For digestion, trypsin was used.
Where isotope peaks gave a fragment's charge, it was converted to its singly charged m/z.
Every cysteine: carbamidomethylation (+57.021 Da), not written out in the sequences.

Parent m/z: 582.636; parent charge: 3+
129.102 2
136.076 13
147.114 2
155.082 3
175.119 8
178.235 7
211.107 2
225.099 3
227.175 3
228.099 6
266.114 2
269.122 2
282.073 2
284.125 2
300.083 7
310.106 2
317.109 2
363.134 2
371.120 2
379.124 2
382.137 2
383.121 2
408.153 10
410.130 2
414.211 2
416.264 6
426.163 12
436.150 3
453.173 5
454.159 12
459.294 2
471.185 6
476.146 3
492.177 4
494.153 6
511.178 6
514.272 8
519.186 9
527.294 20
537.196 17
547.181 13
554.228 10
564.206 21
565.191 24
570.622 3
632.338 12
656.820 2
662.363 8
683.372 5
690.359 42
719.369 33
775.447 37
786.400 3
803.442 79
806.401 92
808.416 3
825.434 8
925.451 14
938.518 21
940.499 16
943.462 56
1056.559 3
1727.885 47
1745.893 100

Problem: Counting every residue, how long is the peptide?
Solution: Number of residues: 15.

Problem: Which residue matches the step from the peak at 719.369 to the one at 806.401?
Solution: A residue mass of 87.032, that of serine (S), matches the observed gap of 87.032.

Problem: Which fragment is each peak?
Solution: 175.119 y1, 416.264 y3, 632.338 y5, 719.369 y6, 806.401 y7, 943.462 y8, 1056.559 y9, 414.211 b4, 527.294 b5, 690.359 b6, 803.442 b7, 940.499 b8, 514.272 b9^2, 786.400 b14^2, 925.451 y8-H2O, 656.820 b12-H2O^2, 662.363 a6, 775.447 a7, 1745.893 precursor, 225.099 int. HS, 136.076 Imm-Y

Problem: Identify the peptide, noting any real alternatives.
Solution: {"RGEALYLHSSSELQR": "confident, 99%"}

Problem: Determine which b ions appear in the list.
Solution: b4, b5, b6, b7, b8, b9 and b14.

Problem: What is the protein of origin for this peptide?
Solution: SFRICE_005606 (SFRICE_005606, A0A2H1VVV8, Spodoptera frugiperda), residues 839 to 853; number of other genes with the same peptide: 2.

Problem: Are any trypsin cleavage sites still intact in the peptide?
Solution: The peptide has 1, after R1.